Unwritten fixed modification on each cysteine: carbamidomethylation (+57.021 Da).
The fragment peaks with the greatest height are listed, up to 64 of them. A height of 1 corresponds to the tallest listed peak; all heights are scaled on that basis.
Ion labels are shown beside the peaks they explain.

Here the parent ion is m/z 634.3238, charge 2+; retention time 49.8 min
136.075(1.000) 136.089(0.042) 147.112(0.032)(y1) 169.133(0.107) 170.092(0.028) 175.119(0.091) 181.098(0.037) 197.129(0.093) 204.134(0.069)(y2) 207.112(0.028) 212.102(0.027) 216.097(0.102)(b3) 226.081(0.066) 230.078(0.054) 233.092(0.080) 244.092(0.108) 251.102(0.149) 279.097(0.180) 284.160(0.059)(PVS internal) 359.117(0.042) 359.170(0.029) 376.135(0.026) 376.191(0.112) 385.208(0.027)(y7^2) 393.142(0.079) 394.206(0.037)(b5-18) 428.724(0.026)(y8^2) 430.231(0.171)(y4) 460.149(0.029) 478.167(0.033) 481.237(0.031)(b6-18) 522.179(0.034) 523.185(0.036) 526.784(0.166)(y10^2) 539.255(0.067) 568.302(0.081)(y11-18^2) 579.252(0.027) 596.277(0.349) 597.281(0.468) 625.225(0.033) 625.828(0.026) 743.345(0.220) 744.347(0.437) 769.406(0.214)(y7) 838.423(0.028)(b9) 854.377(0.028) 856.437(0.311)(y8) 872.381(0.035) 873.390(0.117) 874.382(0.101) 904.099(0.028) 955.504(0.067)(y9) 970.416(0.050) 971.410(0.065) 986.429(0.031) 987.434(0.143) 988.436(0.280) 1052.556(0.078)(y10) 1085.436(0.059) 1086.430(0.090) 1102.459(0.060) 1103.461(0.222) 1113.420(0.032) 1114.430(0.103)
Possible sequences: {"GGTPVSPIEPEGK": "almost certain"}
Theoretical neutral mass: 1266.6456 Da | Mass error: -9.9 ppm | Backbone bonds with an ion: 7 of 12 | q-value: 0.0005 | Precursor neutral mass: 1266.633 Da | Peptide ends: one end was not made by the enzyme | Residues whose order the peaks leave open: G1-T3, P7-E9, P10-E11

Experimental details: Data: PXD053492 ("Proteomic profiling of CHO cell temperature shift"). Biological source: Cricetulus griseus. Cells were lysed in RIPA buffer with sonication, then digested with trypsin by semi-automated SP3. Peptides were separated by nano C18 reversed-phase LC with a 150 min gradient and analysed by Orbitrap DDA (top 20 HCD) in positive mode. Sample details: strain: CHO-K1 (monoclonal antibody producing); material: cells; medium: SFM-II; treatment: temperature shift to 31 °C. The protein sample was treated with trypsin for digestion. Instrument: Orbitrap Eclipse (fragmentation by HCD).